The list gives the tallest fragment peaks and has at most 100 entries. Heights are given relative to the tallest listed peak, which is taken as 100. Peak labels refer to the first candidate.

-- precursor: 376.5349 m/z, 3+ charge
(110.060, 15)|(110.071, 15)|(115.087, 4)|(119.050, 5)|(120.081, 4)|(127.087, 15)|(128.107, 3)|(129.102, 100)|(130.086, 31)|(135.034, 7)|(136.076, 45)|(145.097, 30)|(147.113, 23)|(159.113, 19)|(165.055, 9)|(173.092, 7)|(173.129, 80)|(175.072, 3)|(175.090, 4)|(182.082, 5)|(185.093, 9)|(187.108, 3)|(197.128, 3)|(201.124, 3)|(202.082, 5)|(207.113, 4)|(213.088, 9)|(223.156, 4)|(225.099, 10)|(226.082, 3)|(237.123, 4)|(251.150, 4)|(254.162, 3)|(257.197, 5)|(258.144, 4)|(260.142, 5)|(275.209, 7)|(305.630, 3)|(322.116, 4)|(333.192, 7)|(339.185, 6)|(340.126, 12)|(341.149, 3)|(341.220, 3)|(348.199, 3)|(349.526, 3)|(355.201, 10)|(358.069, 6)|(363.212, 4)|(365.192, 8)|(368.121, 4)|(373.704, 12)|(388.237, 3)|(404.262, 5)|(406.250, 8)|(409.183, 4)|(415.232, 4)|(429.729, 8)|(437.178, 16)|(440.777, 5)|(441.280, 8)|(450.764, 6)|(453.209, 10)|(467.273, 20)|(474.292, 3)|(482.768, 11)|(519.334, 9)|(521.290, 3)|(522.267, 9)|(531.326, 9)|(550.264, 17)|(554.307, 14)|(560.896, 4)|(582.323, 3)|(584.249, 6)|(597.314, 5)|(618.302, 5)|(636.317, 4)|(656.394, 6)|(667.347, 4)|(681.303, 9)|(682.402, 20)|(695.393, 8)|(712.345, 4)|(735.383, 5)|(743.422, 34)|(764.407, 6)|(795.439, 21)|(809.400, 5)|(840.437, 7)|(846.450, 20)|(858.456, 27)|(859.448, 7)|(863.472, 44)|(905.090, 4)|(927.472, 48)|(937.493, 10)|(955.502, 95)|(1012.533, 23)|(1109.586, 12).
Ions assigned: {"147.113": "y1", "275.209": "y2", "406.250": "y3", "519.334": "y4", "656.394": "y5", "743.422": "y6", "858.456": "y7", "429.729": "y7 2+", "955.502": "y8", "173.092": "b2", "129.102": "y1-H2O", "130.086": "y1-NH3", "257.197": "y2-H2O", "388.237": "y3-H2O", "363.212": "y6-H2O 2+", "840.437": "y7-H2O", "937.493": "y8-H2O", "145.097": "a2", "322.116": "DSH-H2O internal", "340.126": "DSH internal", "437.178": "PDSH internal", "453.209": "DSHI internal", "550.264": "PDSHI internal", "681.303": "PDSHIM internal", "110.071": "immonium H"}
Hits:
1. ATPDSHIMKK (firm)
PTMs: none; Elemental formula: C48H82N14O15S; Backbone bonds with an ion: 8 of 9; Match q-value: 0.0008; Protein match: Cobalamin trafficking protein CblD (MMADHC, Q9H3L0); Protein positions: 283-292; Taxon: Homo sapiens; Observed mass: 1126.583 Da; Stretches of unproven order: A1-T2

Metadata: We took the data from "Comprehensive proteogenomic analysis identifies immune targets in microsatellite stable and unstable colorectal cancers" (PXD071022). The sample was sourced from Homo sapiens. Conditions of this sample: material: primary tumor tissue (colon); clinical group: colorectal adenocarcinoma; extract: HLA class I peptides (W6/32 immunoprecipitation). Peptides analyzed as is, no protease digest. Acquisition was done on Orbitrap Ascend.